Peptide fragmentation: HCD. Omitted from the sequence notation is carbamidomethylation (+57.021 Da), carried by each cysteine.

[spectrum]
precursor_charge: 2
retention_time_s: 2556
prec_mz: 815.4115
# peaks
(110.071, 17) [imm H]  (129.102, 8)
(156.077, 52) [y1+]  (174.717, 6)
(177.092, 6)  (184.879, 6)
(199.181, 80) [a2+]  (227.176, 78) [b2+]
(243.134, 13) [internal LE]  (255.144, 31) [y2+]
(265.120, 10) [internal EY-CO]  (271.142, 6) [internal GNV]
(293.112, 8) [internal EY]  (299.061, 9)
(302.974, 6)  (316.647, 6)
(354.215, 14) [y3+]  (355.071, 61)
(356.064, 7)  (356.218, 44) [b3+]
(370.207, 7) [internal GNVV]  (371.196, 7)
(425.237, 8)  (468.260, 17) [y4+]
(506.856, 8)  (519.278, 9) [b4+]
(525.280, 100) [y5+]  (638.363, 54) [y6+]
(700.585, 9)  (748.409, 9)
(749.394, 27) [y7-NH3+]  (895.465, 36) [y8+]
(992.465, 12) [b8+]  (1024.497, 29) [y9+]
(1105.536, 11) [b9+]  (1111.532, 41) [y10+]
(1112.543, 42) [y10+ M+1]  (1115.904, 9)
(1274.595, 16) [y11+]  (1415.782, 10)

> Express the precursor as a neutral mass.
Neutral mass: 1628.808 Da; formula: (m/z − 1.00728) × 2.

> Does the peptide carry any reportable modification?
No, nothing to report.

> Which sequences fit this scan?
ILEYSEEQLGNVVH [almost certain]

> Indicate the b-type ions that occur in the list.
b2, b3, b4, b8 and b9.

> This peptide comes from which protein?
ATP-binding cassette sub-family C member 11 (ABCC11, Q96J66), residues 188 to 201.

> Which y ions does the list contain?
y1, y2, y3, y4, y5, y6, y8, y9, y10 and y11.

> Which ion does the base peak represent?
m/z 525.280 represents y5+, namely the last 5 residues (GNVVH), charge 1+.